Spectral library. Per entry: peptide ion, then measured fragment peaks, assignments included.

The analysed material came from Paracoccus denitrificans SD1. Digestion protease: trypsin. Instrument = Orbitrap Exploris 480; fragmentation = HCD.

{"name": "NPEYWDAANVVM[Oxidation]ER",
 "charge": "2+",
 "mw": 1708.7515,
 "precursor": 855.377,
 "msms": {"136.076": [34, "Y immonium"], "159.092": [13, "W immonium"], "175.119": [34, "y1"], "184.108": [14, "a2"], "195.076": [30, "b2-NH3"], "212.103": [100, "b2"], "227.102": [26, "internal-PE"], "244.092": 32, "306.108": 17, "323.135": [19, "b3-H2O"], "324.118": [50, "b3-NH3"], "341.145": [85, "b3"], "389.144": 12, "390.173": 14, "407.155": 56, "451.195": [14, "y3"], "461.202": 18, "487.182": [21, "b4-NH3"], "488.216": 14, "489.198": 22, "504.207": [30, "b4"], "506.225": 25, "550.265": [19, "y4"], "763.377": [24, "y6"], "770.417": [18, "y7-CH4SO"], "834.414": [37, "y7"], "841.453": [26, "y8-CH4SO"], "905.449": [41, "y8"], "954.487": 27, "956.479": [38, "y9-CH4SO"], "1018.487": 39, "1020.478": [68, "y9"], "1041.518": 36, "1105.517": 52, "1140.588": 24, "1142.560": [47, "y10-CH4SO"], "1204.588": 37, "1206.558": [76, "y10"], "1305.625": [32, "y11-CH4SO"], "1369.621": [45, "y11"]}}
Probability correct: 90%

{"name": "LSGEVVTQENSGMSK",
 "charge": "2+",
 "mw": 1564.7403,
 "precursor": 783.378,
 "msms": {"171.149": 4, "173.128": [18, "a2"], "175.119": 5, "187.071": [13, "internal-GE"], "201.123": [26, "b2"], "229.118": [7, "internal-EV"], "234.145": [9, "y2"], "240.135": [15, "b3-H2O"], "258.146": [6, "b3"], "274.103": [27, "internal-SGE"], "286.139": [22, "internal-GEV"], "301.186": 4, "328.184": [4, "internal-EVV"], "342.165": 4, "355.161": 7, "359.192": [17, "a4"], "369.177": [6, "b4-H2O"], "373.171": [36, "internal-SGEV"], "387.189": [41, "b4"], "422.208": [7, "y4"], "441.238": 7, "458.260": [17, "a5"], "468.248": [8, "b5-H2O"], "472.242": 17, "486.257": [28, "b5"], "509.237": [9, "y5"], "623.283": [15, "y6"], "624.268": 6, "752.328": [19, "y7"], "753.317": 7, "773.785": 4, "863.355": [7, "y8-NH3"], "880.379": [17, "y8"], "964.392": [5, "y9-NH3"], "981.429": [100, "y9"], "981.625": 6, "1063.477": [6, "y10-NH3"], "1080.498": [72, "y10"], "1179.566": [24, "y11"], "1365.620": [7, "y13"]}}
Probability correct: 99%

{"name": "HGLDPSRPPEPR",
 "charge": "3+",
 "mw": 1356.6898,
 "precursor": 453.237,
 "msms": {"97.362": 5, "102.055": [16, "E immonium"], "110.072": [100, "H immonium"], "113.071": 4, "115.087": 8, "120.081": 19, "129.102": 19, "130.086": 5, "136.076": 5, "138.066": 5, "143.118": 5, "147.113": 5, "155.082": 5, "169.097": 8, "175.119": [18, "y1"], "186.087": 8, "195.088": [26, "b2"], "199.108": 4, "200.103": 4, "201.123": 10, "215.140": 4, "218.151": 5, "272.171": [73, "y2"], "308.171": [4, "b3"], "333.183": 4, "341.193": [8, "internal-PSR"], "368.212": 20, "414.654": 5, "423.199": [44, "b4"], "447.233": [4, "p-H2O^3+"], "459.258": 8, "468.257": [79, "y8^2+"], "543.769": [17, "b10^2+"], "549.239": 5, "565.296": 4, "595.320": [14, "y5"], "610.824": [34, "y11^2+"], "636.345": 4, "664.343": [22, "internal-PSRPPE"], "949.478": 15}}
Probability correct: 99%

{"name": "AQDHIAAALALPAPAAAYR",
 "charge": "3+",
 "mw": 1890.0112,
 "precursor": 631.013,
 "msms": {"136.076": [5, "Y immonium"], "141.102": [10, "internal-PA-CO"], "169.097": [14, "internal-PA"], "175.119": [7, "y1"], "185.129": [4, "internal-IA"], "186.124": 4, "187.108": 9, "215.139": 25, "240.135": [4, "internal-APA"], "243.134": 16, "311.170": [2, "internal-APAA"], "324.676": [24, "y6^2+"], "357.177": 9, "389.694": [6, "b8^2+"], "408.722": [8, "y8^2+"], "429.234": 4, "432.239": 5, "446.237": [11, "b9^2+"], "476.267": 10, "480.255": [4, "y4"], "537.279": [2, "a5"], "551.293": [5, "y5"], "565.275": [6, "b5"], "591.292": 15, "636.311": [5, "b6"], "648.346": [36, "y6"], "704.374": 12, "707.347": [12, "b7"], "719.386": [6, "y7"], "720.377": 3, "778.385": [34, "b8"], "805.423": 51, "816.436": [100, "y8"], "891.466": [26, "b9"], "904.487": 7, "962.503": [33, "b10"], "1018.531": 11, "1019.523": 27, "1075.586": [4, "b11"], "1148.571": 4}}
Probability correct: 99%

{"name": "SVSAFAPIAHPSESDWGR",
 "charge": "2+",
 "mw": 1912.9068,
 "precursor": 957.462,
 "msms": {"150.184": 6, "159.113": [14, "a2"], "175.119": [10, "y1"], "187.108": [17, "b2"], "256.129": [9, "b3-H2O"], "274.140": [9, "b3"], "286.140": 12, "306.145": [11, "internal-SAF"], "327.166": [31, "b4-H2O"], "345.177": [12, "b4"], "377.181": [10, "internal-SAFA"], "391.243": 6, "418.219": [43, "y3"], "419.233": 11, "428.191": 6, "464.259": 6, "474.235": [18, "b5-H2O"], "492.247": [7, "b5"], "545.272": [16, "b6-H2O"], "563.281": [8, "b6"], "620.279": [8, "y5"], "676.322": [57, "y12^2+"], "711.841": [15, "y13^2+"], "785.375": [7, "y14^2+"], "785.880": [7, "y14^2+ M+1"], "821.394": 7, "864.412": [10, "y16^2+"], "864.910": [13, "y16^2+ M+1"], "933.406": [79, "y8"], "948.964": 6, "981.514": [17, "b10"], "1070.464": [35, "y9"], "1073.572": 14, "1141.503": [23, "y10"], "1186.646": 8, "1254.589": [6, "y11"], "1351.639": [100, "y12"], "1422.679": [24, "y13"], "1496.700": [9, "b15"], "1569.740": [9, "y14"]}}
Probability correct: 99%